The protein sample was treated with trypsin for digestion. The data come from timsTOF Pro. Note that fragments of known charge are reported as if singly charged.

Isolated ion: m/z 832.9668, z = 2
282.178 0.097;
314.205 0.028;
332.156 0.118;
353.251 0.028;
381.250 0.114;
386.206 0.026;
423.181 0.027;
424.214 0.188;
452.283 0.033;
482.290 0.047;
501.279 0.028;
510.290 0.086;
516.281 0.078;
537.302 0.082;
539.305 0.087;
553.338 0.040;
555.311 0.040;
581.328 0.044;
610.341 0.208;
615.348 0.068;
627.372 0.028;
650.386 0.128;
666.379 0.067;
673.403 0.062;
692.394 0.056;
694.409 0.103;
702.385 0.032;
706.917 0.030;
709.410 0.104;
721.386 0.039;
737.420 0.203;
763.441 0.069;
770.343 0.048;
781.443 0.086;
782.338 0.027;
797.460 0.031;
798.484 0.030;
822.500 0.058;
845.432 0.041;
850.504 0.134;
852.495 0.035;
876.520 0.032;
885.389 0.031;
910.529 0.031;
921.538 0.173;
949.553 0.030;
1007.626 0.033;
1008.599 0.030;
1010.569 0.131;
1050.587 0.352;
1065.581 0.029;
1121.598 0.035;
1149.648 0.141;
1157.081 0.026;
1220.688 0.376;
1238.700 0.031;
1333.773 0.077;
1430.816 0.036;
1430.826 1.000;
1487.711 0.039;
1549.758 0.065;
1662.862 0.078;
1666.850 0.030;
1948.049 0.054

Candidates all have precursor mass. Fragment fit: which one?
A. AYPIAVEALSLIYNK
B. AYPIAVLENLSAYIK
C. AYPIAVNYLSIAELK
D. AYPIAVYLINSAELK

Answer: A
Count of matched b and y ions: 14 for A, 11 for B, 9 for C and 9 for D.

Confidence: very high, 99%
Identified fragments: 424.214 y3+, 537.302 y4+, 650.386 y5+, 737.420 y6+, 850.504 y7+, 921.538 y8+, 1050.587 y9+, 1149.648 y10+, 1220.688 y11+, 1333.773 y12+, 1430.826 y13+, 332.156 b3+, 516.281 b5+, 615.348 b6+, 706.917 y13-H2O++, 314.205 int. LSL, 381.250 int. PIAV, 510.290 int. PIAVE, 581.328 int. PIAVEA